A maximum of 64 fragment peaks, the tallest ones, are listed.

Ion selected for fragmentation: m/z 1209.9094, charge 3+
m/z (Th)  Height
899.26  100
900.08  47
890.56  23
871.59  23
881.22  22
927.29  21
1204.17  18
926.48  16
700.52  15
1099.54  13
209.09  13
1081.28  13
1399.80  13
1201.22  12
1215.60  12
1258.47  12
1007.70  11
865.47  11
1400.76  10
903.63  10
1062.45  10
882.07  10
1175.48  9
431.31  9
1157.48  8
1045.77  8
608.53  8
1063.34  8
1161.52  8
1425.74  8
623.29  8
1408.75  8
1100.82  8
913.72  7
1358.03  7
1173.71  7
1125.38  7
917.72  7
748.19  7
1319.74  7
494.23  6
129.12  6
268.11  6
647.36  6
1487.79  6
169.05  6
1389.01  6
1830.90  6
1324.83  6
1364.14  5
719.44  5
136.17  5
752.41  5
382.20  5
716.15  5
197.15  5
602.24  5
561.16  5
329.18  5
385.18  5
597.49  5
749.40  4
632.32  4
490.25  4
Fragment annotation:
136.17	Y immonium
169.05	b2
268.11	b3
431.31	b4
490.25	y4
608.53	y12²⁺
632.32	y6
647.36	b6-H2O
700.52	y14²⁺
719.44	y7
881.22	y26-H2O³⁺ or y26-NH3³⁺
899.26	b17-H2O²⁺ or y18-NH3²⁺
903.63	y9
1007.70	b19²⁺
1062.45	b20-H2O²⁺
1099.54	b10
1157.48	y22²⁺
1204.17	precursor-H2O³⁺
1215.60	y12
1399.80	y14
1400.76	y14 M+1
1408.75	y28²⁺
1425.74	b14-NH3
Best candidate: APVYSFFTGEGTGKENEAQQSPSPNTALSAAQSQK, probability 0.90
Molecular formula: C156H239N43O57; Calculated monoisotopic mass: 3626.7125 Da; Mass error: -1.7 ppm; Bonds covered: 13 of 34

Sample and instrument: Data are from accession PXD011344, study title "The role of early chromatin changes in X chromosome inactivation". Taxon: Mus musculus. The sample: strain: TX1072 female embryonic stem cell line or derived clone; material: embryonic stem cell nuclear extract; extract: anti-FLAG immunoprecipitation, on-bead digest. Protein cleavage by trypsin. How were the spectra acquired? On Orbitrap Fusion, using HCD. Fragments were measured at unit resolution, so match them within 0.5 m/z.